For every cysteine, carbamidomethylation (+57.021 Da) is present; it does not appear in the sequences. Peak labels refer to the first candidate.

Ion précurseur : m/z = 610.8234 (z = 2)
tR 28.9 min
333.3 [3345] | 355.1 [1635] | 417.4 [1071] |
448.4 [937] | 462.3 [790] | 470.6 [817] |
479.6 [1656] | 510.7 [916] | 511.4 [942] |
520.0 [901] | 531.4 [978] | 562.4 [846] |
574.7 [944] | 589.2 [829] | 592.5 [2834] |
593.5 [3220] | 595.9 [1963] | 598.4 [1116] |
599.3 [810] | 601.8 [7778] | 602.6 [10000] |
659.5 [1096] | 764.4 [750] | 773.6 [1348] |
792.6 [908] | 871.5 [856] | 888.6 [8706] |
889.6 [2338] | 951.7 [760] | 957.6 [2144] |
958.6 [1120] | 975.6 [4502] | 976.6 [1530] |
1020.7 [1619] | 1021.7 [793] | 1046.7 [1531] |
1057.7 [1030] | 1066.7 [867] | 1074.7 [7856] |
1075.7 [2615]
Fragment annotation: 333.3 y3, 417.4 b3, 448.4 y4, 531.4 b4, 562.4 y5, 601.8 prec-18^2, 659.5 b5, 773.6 b6, 871.5 b7-17, 888.6 b7, 889.6 b7 13C, 951.7 y8, 957.6 b8-18, 975.6 b8, 976.6 b8 13C, 1057.7 b9-17, 1074.7 b9, 1075.7 b9 13C
ID: RLFNQNDSVK
Probability correct: 99%
Close rivals: -
PTMs: none
Precursor error: +1.1 ppm
Bond coverage: 8 of 9
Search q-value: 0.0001
Order not shown by the fragments: R1-L2

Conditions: The material is from Staphylococcus aureus subsp. aureus str. Newman. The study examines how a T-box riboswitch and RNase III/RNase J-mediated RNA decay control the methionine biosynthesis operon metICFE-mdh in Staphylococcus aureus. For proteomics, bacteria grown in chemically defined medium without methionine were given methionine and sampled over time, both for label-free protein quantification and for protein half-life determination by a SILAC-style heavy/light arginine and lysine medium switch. Proteins were subjected to digestion with trypsin. Fragmentation method: CID. Fragment m/z values are accurate only to about 0.5.